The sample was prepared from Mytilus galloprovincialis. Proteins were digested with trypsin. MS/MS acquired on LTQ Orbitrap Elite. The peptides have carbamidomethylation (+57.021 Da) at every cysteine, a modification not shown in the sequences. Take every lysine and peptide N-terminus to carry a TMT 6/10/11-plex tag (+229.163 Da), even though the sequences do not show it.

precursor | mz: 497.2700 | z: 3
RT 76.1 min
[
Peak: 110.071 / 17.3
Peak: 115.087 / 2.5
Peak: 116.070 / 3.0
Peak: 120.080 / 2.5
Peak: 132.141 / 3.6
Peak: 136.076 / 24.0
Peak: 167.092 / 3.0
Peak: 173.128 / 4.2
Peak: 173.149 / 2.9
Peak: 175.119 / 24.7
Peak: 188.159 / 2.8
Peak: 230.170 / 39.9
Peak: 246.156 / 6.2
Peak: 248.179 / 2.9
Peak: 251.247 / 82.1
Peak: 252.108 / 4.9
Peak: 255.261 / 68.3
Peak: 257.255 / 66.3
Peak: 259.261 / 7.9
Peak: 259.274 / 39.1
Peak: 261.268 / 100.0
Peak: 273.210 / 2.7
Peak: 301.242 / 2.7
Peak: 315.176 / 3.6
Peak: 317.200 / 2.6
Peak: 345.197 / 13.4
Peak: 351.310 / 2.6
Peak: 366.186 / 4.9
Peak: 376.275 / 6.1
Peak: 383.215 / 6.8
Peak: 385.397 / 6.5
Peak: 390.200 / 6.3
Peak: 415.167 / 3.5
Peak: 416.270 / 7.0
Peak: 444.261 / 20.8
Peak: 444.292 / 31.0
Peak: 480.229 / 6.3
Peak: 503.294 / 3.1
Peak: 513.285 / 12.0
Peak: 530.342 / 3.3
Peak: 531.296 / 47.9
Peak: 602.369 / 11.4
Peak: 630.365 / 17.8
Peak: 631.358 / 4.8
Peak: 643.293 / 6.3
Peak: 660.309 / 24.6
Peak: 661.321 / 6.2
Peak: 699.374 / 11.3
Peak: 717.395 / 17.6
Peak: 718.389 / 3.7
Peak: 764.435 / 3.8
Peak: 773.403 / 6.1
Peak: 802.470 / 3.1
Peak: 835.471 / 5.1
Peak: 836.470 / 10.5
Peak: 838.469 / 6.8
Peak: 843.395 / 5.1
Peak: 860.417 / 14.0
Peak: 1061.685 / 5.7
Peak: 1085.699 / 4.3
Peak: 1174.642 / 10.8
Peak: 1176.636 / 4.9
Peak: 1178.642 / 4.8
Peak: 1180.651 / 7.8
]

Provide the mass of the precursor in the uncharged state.
The m/z less the proton mass (1.00728), all multiplied by 3, is 1488.788 Da.

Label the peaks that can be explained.
175.119 y1 +R | 246.156 y2 +A | 383.215 y3 +H | 773.403 y6 +LYN | 345.197 b1 +D | 444.261 b2 +V | 531.296 b3 +S | 630.365 b4 +V | 717.395 b5 +S | 366.186 y3-NH3 | 480.229 y4-NH3 | 643.293 y5-NH3 | 513.285 b3-H2O | 317.200 a1 | 416.270 a2 | 602.369 a4 | 110.071 immonium H | 136.076 immonium Y | 230.170 cleaved tag

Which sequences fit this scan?
DVSVSLYNHAR - confident

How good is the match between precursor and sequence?
By calculation the m/z is 497.2702, which means an error of -0.4 ppm.